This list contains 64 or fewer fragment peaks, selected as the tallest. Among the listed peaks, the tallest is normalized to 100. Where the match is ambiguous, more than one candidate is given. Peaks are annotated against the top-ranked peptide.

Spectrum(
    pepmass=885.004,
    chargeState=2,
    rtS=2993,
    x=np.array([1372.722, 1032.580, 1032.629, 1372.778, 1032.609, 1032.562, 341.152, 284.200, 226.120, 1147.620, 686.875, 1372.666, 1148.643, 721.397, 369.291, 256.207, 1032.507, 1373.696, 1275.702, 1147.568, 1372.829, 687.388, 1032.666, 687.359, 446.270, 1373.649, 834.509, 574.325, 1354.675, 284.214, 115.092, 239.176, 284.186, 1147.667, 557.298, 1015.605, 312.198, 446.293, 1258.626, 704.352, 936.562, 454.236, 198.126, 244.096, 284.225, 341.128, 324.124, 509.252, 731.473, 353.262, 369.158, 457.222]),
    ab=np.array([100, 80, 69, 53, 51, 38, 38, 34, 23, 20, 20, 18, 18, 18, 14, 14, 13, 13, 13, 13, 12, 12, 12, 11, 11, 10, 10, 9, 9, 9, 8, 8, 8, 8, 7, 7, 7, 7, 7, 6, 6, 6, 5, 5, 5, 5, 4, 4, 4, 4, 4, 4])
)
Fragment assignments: 446.270 -> y4; 574.325 -> y5 +Q; 721.397 -> y6 +F; 834.509 -> y7 +L; 1032.580 -> y9 +PT; 1147.620 -> y10 +D; 1275.702 -> y11 +Q; 1372.722 -> y12 +P; 686.875 -> y12++; 284.200 -> b3 +LGI; 557.298 -> y5-NH3; 704.352 -> y6-NH3; 1258.626 -> y11-NH3; 1354.675 -> y12-H2O; 256.207 -> a3; 312.198 -> int. PTL; 341.152 -> int. PQD; 454.236 -> int. IPQD
Interpretation: LGIIPQDPTLFQGTIR
Confidence in the match: almost certain
Next best: n/a
Modifications: none
Calculated monoisotopic mass: 1767.9883 Da
Matched intensity: 45%
Cleavages seen: 9 of 15
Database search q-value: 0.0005
Residues whose order the peaks leave open: L1-I3, P8-T9, G13-R16

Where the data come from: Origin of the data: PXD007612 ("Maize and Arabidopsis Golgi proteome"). Species in the dataset: Arabidopsis thaliana and Zea mays. Digest: trypsin. Tandem mass spectra were obtained on TripleTOF 5600.